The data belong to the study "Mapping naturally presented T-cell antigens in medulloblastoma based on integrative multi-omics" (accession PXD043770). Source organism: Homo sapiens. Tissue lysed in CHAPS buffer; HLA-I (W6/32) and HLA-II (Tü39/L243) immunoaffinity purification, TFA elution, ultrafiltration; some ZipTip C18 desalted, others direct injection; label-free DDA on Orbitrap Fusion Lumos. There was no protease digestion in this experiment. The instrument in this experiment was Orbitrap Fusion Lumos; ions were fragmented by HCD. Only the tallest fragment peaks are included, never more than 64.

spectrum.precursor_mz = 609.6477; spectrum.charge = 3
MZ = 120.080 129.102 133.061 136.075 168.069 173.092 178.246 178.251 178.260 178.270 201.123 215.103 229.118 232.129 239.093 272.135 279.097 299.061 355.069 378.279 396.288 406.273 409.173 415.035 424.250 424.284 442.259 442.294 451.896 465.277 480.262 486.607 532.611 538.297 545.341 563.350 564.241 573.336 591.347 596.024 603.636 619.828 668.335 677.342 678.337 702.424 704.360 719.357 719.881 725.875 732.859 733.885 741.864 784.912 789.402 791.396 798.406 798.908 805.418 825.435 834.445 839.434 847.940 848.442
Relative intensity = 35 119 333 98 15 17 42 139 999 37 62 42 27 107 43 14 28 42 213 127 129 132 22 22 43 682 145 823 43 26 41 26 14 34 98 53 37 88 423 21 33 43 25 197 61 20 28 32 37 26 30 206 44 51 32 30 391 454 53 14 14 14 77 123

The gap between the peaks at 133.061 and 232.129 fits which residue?
The interval measures 99.068 and matches valine (V), residue mass 99.068.

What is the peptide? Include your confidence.
RDYELKKAAYDIEVN
Assignment confidence: 99%

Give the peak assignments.
y1	133.061
Imm-Y	136.075
y2-NH3	215.103
y2	232.129
b2	272.135
b9²⁺	538.297
b4	564.241
b10²⁺	619.828
b11-H2O²⁺	668.335
b11²⁺	677.342
b12²⁺	733.885
b13-H2O²⁺	789.402
b13²⁺	798.406
b13²⁺ 13C	798.908
b6	805.418
b14-NH3²⁺	839.434
b14²⁺	847.940
b14²⁺ 13C	848.442

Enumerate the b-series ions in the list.
b2, b4, b6, b9, b10, b11, b12, b13 and b14.

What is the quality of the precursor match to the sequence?
Error in ppm: +0.1 (calculated m/z 609.6476).

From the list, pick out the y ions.
y1 and y2.